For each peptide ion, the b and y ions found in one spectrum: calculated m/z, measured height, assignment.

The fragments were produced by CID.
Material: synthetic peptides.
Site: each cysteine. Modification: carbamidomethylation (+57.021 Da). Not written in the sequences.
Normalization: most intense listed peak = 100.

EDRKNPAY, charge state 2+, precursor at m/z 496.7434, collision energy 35
182.08 5 y1
253.12 5 y2
350.17 33 y3
370.69 5 b6^2
374.71 98 y6^2
401.18 9 b3
406.21 100 b7^2
432.22 67 y7^2
464.21 16 y4
529.27 12 b4
643.32 30 b5
748.41 2 y6

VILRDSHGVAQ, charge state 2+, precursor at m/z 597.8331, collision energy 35
218.11 1 y2
357.16 3 y7^2
374.20 1 y4
411.24 5 b7^2
439.75 49 b8^2
482.34 3 b4
489.28 75 b9^2
491.76 3 y9^2
511.26 5 y5
524.80 100 b10^2
548.30 1 y10^2
684.40 3 b6
821.46 19 b7
869.42 1 y8
878.48 5 b8
977.55 8 b9
982.51 3 y9
1048.59 3 b10

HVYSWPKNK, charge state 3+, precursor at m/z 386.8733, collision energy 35
147.11 7 y1
237.13 28 b2
243.66 46 y4^2
244.12 11 b4^2
261.16 10 y2
336.70 6 y5^2
337.16 23 b5^2
380.21 38 y6^2
400.20 9 b3
449.73 12 b7^2
461.74 57 y7^2
486.30 100 y4
487.23 67 b4
506.75 11 b8^2
511.28 25 y8^2
672.38 3 y5
673.31 11 b5
759.41 5 y6

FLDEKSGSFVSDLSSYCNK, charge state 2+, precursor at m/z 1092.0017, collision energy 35
376.19 4 b3
421.19 7 y3
505.23 6 b4
506.24 2 b9^2
555.78 1 b10^2
584.25 7 y4
586.77 1 y10^2
633.32 4 b5
656.81 2 b12^2
660.30 1 y11^2
671.28 9 y5
703.82 2 y12^2
713.35 1 b13^2
720.36 9 b6
732.33 5 y13^2
756.86 2 b14^2
758.31 18 y6
775.84 4 y14^2
777.38 4 b7
800.38 2 b15^2
839.89 12 y15^2
864.41 8 b8
871.40 29 y7
904.41 35 y16^2
961.93 6 y17^2
986.42 13 y8
1011.48 11 b9
1018.47 7 y18^2
1073.46 100 y9
1110.55 9 b10
1172.53 23 y10
1197.58 5 b11
1312.61 19 b12
1319.59 13 y11
1406.63 5 y12
1425.69 8 b13
1463.65 18 y13
1512.72 7 b14
1550.68 36 y14
1599.75 2 b15
1678.77 4 y15
1762.82 2 b16
1922.84 3 y17

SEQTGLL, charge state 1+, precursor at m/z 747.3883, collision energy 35
345.14 4 b3
403.26 6 y4
446.19 9 b4
503.21 7 b5
531.31 10 y5
616.29 100 b6